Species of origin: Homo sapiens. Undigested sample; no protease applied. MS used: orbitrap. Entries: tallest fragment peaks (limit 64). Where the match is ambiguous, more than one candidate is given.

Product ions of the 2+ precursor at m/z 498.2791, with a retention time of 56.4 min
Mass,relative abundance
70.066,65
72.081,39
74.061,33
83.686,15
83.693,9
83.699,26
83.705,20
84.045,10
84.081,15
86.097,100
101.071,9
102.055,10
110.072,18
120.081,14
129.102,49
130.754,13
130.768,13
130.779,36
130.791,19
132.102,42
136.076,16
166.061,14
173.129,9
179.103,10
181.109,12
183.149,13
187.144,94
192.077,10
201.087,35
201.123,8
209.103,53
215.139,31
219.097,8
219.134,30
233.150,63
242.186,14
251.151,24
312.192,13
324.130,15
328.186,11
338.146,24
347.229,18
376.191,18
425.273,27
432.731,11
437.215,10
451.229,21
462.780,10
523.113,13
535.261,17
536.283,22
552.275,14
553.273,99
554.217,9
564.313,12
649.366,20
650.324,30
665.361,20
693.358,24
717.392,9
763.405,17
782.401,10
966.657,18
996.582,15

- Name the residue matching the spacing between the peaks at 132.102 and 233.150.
  The gap comes to 101.048. The residue that fits is threonine (T), residue mass 101.048.

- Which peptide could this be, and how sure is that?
  IHSSQPLTL (near certain)

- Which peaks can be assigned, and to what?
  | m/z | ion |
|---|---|
| 70.07 | imm. P |
| 74.06 | imm. T |
| 84.05 | imm. Q-NH3 |
| 86.10 | imm. L/I |
| 101.07 | imm. Q |
| 110.07 | imm. H |
| 132.10 | y1 |
| 215.14 | y2-H2O |
| 233.15 | y2 |
| 251.15 | b2 |
| 312.19 | int(PLT) |
| 425.27 | y4-H2O |
| 432.73 | b8^2 |
| 535.26 | b5-H2O |
| 553.27 | b5 |
| 650.32 | b6 |
| 763.41 | b7 |
Likely interfering peptide: AHDLVIKSL/2 at m/z 498.30, with b2 209.10, y2 219.13, b3 324.13, y3 347.23, b4 437.22, b5 536.28, b6 649.37